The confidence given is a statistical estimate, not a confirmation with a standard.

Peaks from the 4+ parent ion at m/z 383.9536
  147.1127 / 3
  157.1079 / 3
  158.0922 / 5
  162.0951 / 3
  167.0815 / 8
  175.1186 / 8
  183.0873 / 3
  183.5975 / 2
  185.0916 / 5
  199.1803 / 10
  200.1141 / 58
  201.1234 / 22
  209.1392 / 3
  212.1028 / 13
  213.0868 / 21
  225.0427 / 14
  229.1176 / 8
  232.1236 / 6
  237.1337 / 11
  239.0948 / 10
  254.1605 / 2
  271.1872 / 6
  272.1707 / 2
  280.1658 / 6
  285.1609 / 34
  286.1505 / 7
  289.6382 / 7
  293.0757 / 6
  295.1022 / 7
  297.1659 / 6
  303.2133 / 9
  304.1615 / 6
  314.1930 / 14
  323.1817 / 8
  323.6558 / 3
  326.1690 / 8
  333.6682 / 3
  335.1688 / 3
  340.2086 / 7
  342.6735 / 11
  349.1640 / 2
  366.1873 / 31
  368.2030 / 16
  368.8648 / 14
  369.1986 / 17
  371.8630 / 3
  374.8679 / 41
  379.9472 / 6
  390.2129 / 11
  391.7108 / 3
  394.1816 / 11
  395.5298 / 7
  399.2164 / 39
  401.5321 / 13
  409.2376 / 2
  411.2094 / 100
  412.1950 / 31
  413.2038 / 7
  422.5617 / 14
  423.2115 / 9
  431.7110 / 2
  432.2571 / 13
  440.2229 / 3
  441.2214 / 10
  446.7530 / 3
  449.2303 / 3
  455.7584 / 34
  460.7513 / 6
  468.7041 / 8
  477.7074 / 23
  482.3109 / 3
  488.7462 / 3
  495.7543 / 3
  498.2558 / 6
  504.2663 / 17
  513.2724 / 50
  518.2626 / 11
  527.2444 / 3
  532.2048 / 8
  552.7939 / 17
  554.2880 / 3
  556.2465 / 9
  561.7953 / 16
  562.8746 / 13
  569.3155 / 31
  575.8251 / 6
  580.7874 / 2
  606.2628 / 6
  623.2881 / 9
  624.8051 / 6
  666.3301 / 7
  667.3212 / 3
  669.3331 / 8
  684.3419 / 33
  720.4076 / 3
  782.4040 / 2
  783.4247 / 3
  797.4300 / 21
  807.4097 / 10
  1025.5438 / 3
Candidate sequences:
- [Carbamyl]-RPNPDILDHERK (very strong, 99%)
Modifications: carbamylation on the N-terminus
Mass error: -0.2 ppm
Intensity explained: 58%
Protein match: Serine/arginine repetitive matrix protein 2 (SRRM2, Q9UQ35)
Protein's organism: Homo sapiens
Measured neutral mass: 1531.785 Da
Assigned peaks: 147.1127 y1, 185.0916 int. PD-CO, 200.1141 b1, 201.1234 int. DI-CO, 212.1028 int. PN, 213.0868 int. PD, 229.1176 int. DI, 285.1609 y4^2, 286.1505 int. ER, 297.1659 b2, 303.2133 y2, 326.1690 int. PDI, 333.6682 y5-H2O^2, 342.6735 y5^2, 374.8679 y9^3, 390.2129 y6-H2O^2, 394.1816 b3-NH3, 399.2164 y6^2, 411.2094 b3, 423.2115 int. HER, 432.2571 y3, 446.7530 y7-H2O^2, 455.7584 y7^2, 504.2663 y8-H2O^2, 513.2724 y8^2, 552.7939 y9-H2O^2, 561.7953 y9^2, 569.3155 y4, 606.2628 b5-NH3, 623.2881 b5, 666.3301 y5-H2O, 667.3212 y5-NH3, 684.3419 y5, 797.4300 y6, 1025.5438 y8

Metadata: The sample was taken from Homo sapiens. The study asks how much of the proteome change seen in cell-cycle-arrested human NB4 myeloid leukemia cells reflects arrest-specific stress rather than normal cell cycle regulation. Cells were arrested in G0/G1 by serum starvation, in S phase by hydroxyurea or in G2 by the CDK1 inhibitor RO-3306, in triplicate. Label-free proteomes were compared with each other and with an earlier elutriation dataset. Conditions of this sample: strain: NB4; material: cells; medium: RPMI-1640; method: label-free nanoLC-MS/MS, Q Exactive, Top10 HCD. Proteins were subjected to digestion with trypsin. Fragmentation = HCD.